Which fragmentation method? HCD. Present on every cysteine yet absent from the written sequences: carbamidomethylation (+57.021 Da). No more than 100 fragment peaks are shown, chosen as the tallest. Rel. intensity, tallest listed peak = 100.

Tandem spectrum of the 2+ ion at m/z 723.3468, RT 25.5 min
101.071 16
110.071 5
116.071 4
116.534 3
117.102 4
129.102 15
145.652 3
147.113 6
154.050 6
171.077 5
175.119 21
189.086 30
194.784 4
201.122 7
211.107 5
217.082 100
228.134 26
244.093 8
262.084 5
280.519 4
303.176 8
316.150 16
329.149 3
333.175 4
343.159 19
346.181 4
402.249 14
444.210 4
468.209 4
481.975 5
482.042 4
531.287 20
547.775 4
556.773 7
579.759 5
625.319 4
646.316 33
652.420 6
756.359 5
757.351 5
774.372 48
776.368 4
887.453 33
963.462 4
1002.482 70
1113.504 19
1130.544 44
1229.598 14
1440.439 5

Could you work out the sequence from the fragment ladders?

The neutral mass calculated from the precursor m/z 723.3468 and charge 2+ is 1444.679 Da.

y series from the C-terminal end, starting value H2O + H+ (19.018):
y1 175.119: +156.101 = R
y2 303.176: +128.057 = Q
y3 402.249: +99.073 = V
y4 531.287: +129.038 = E
y5 646.316: +115.029 = D
y6 774.372: +128.056 = Q
y7 887.453: +113.081 = L/I
y8 1002.482: +115.029 = D
y9 1130.544: +128.062 = Q
y10 1229.598: +99.054 = V
From: last y ion; to: whole peptide (MH+); difference: 216.09 = perhaps D + T, or E + S (order unknown)

b ions read from the N-terminal end; the starting point is a proton (1.007):
b2 217.082: +216.075 = perhaps D + T, or E + S (order unknown)
b3 316.150: +99.068 = V
b4 444.210: +128.060 = Q

Result: (216.075 Da)VQDLQDEVQR, incomplete where a mass is shown. L = Leu or Ile.

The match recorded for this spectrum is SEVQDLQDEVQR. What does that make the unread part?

216.075: SE, 216.075 by calculation
Total: 1444.679 Da calculated, 1444.679 Da from the precursor.

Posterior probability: 0.99
Fragment ions:
* 101.071 = imm Q
* 175.119 = y1
* 189.086 = a2
* 217.082 = b2
* 228.134 = int(VQ)
* 244.093 = int(QD)
* 303.176 = y2
* 316.150 = b3
* 343.159 = int(VQD)
* 402.249 = y3
* 444.210 = b4
* 531.287 = y4
* 556.773 = y9-H2O^2
* 646.316 = y5
* 756.359 = y6-H2O
* 757.351 = y6-NH3
* 774.372 = y6
* 887.453 = y7
* 1002.482 = y8
* 1113.504 = y9-NH3
* 1130.544 = y9
* 1229.598 = y10